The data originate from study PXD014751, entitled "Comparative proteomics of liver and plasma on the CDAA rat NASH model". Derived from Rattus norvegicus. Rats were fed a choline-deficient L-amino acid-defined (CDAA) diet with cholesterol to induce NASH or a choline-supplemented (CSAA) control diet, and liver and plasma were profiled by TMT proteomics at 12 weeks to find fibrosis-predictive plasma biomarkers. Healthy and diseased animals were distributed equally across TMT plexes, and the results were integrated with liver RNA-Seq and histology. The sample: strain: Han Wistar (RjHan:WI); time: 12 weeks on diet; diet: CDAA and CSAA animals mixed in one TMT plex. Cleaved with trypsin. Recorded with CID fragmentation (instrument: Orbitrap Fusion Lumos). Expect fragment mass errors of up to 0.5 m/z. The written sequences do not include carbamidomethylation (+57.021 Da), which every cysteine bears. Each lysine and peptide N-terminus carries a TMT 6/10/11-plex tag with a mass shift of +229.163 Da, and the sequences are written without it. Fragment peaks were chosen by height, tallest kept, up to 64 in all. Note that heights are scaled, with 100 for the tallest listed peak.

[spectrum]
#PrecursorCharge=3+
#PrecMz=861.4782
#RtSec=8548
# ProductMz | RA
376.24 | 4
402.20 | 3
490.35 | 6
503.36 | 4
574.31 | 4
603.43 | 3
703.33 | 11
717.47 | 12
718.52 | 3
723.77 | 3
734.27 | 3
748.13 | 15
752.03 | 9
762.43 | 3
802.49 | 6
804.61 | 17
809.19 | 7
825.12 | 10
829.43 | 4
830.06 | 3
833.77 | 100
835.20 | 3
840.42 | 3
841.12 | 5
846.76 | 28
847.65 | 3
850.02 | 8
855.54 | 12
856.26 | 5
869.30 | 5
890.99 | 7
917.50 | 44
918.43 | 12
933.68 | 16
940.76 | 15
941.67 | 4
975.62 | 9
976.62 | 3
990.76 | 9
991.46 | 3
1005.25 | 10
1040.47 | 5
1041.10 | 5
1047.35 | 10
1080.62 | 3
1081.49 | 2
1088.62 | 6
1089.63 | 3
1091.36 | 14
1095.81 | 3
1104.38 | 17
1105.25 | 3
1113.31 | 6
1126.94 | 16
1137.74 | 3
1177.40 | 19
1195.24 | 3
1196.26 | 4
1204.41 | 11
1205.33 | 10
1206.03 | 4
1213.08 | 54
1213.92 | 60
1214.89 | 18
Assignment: TATAEVDYGKLEENLNK
Probability: 0.99
Other contenders: none found
Share of listed intensity explained: 57%
Bond coverage: 15 of 16
Protein: 4-hydroxy-2-oxoglutarate aldolase, mitochondrial (Hoga1, A6JHA2)
Position in protein: 41-57
Organism: Rattus norvegicus
Measured neutral mass: 2581.413 Da
Peptide ends: one end was not made by the enzyme
Stretches of unproven order: none
Assignments: 376.24 y1+, 402.20 b2+, 490.35 y2+, 503.36 b3+, 574.31 b4+, 603.43 y3+, 703.33 b5+, 717.47 y4+, 718.52 y4+ M+1, 748.13 b10++, 752.03 y9++, 802.49 b6+, 804.61 b11++, 833.77 y10++, 855.54 p-H2O+++, 890.99 y11++, 917.50 b7+, 918.43 b7+ M+1, 933.68 b13++, 940.76 y12++, 975.62 y6+, 976.62 y6+ M+1, 990.76 b14++, 1005.25 y13++, 1047.35 b15++, 1080.62 b8+, 1081.49 b8+ M+1, 1088.62 y7+, 1089.63 y7+ M+1, 1091.36 y15++, 1104.38 b16++, 1126.94 y16++, 1137.74 b9+